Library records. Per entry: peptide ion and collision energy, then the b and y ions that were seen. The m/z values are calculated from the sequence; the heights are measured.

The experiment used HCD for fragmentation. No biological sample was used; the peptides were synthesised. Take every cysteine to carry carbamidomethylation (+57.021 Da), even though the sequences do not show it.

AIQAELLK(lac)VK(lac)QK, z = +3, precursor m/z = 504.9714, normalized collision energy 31
147.113 (69%) = y1
185.128 (58%) = b2
275.171 (25%) = y2
287.682 (15%) = y4(2+)
313.187 (47%) = b3
384.224 (17%) = b4
387.740 (12%) = y5(2+)
444.282 (5%) = y6(2+)
475.287 (93%) = y3
500.824 (8%) = y7(2+)
513.267 (48%) = b5
574.356 (100%) = y4
626.351 (31%) = b6
664.893 (5%) = y10(2+)
739.435 (19%) = b7
774.472 (89%) = y5
887.556 (29%) = y6
939.551 (1%) = b8
1000.640 (7%) = y7
1129.683 (7%) = y8
1200.720 (4%) = y9

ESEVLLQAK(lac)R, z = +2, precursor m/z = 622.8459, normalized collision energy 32
175.119 (40%) = y1
217.082 (22%) = b2
346.124 (37%) = b3
375.235 (10%) = y2
400.753 (4%) = y6(2+)
445.193 (20%) = b4
446.272 (30%) = y3
450.287 (2%) = y7(2+)
558.277 (5%) = b5
574.331 (80%) = y4
671.361 (4%) = b6
687.415 (100%) = y5
800.499 (84%) = y6
899.567 (22%) = y7
1028.610 (9%) = y8
1115.642 (1%) = y9

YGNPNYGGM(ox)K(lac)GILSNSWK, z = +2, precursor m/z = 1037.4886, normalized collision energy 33
147.113 (29%) = y1
221.092 (33%) = b2
333.192 (34%) = y2
335.135 (40%) = b3
420.224 (40%) = y3
432.188 (25%) = b4
534.267 (35%) = y4
546.231 (11%) = b5
621.299 (86%) = y5
709.294 (19%) = b6
734.383 (100%) = y6
764.877 (8%) = y13(2+)
847.467 (13%) = y7
870.425 (41%) = y15(2+)
904.489 (81%) = y8
1104.605 (45%) = y9
1308.662 (13%) = y11
1365.683 (58%) = y12
1528.746 (29%) = y13